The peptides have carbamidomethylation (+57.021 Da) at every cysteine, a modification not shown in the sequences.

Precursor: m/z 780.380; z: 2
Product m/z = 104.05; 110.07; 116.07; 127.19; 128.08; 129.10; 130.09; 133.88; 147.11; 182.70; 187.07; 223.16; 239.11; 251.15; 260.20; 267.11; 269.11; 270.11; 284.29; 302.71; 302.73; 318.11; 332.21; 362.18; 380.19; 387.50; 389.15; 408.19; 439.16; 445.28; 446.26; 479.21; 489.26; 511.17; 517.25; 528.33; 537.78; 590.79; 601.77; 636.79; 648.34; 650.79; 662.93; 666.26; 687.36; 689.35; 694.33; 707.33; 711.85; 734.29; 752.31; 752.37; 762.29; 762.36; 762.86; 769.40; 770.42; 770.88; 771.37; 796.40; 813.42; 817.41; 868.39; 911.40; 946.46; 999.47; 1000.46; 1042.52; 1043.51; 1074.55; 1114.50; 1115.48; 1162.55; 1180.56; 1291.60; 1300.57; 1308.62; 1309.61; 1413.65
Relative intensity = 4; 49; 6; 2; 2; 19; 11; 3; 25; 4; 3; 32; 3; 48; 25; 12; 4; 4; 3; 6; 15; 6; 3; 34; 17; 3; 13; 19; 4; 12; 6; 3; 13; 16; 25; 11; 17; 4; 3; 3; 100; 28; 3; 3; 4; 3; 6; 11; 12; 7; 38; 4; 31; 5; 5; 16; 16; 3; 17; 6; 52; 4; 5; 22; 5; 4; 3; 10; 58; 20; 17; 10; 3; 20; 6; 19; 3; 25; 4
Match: HLEHPEQQDGQ[+0.9840]LK, 55%; else HLEHPEQQ[+0.9840]DGQLK, 40%
Same sequence; the site is what is uncertain.
Protein: Involucrin (IVL, P07476)
Protein positions: 509-521
Precursor neutral mass: 1558.745 Da
Fragment annotation under the best match:
1043.51 → y9
110.07 → imm. H
251.15 → b2
362.18 → b3-H2O
223.16 → a2
650.79 → b11++
517.25 → b4
1309.61 → y11
147.11 → y1
260.20 → y2
1180.56 → y10
129.10 → y1-H2O
1300.57 → b11
771.37 → p-H2O++
1114.50 → b9
380.19 → b3
489.26 → a4
267.11 → int EH
711.85 → y12++
707.33 → b12++
130.09 → y1-NH3
1291.60 → y11-H2O
446.26 → y4
946.46 → y8
817.41 → y7
590.79 → y10++
1413.65 → b12
999.47 → b8
689.35 → y6
1162.55 → y10-H2O
239.11 → int EH-CO
187.07 → int GQ[+0.9840]

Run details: Organism of origin: Homo sapiens. Conditions of this sample: material: saliva; clinical group: healthy. Proteins were subjected to digestion with trypsin. Fragmentation technique: HCD.